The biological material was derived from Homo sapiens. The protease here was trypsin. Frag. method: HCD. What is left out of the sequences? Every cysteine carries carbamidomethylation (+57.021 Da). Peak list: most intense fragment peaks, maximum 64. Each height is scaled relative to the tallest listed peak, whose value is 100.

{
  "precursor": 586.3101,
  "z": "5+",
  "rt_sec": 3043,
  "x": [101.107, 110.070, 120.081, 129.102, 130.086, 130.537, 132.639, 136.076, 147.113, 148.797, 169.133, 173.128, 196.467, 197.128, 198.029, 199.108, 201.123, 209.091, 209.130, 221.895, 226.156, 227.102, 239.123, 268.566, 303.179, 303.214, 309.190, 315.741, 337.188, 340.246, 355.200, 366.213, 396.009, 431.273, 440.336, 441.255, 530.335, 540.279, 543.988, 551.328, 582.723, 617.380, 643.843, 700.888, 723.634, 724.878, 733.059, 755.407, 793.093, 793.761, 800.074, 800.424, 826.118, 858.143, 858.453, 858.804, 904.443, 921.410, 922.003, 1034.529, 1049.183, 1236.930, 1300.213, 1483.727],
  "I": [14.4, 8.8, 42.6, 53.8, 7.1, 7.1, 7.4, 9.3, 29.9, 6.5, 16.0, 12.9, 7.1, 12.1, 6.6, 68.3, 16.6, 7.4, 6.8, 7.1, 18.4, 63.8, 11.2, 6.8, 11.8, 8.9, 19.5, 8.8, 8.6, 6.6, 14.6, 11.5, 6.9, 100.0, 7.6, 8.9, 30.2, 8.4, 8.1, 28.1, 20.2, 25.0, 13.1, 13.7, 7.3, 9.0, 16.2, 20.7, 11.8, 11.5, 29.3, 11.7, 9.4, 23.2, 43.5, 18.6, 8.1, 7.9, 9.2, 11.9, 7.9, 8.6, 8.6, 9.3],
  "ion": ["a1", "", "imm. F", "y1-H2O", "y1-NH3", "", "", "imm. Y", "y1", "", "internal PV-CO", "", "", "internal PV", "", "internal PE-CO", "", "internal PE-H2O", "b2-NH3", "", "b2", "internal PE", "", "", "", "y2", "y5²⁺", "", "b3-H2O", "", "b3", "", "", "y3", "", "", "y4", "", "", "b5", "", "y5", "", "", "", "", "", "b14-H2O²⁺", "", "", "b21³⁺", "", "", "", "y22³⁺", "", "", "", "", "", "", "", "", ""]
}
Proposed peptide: KPEPVLATGSRMFLRFYSDN(+0.98)SVQRK
Match confidence: 55%
Close rivals: KPEPVLATGSRMFLRFYSDNSVQRK at M+1 (35%)
A deamidated peptide is hard to tell from a heavier isotope of the unmodified one.
Source protein: Bone morphogenetic protein 1 (BMP1, P13497)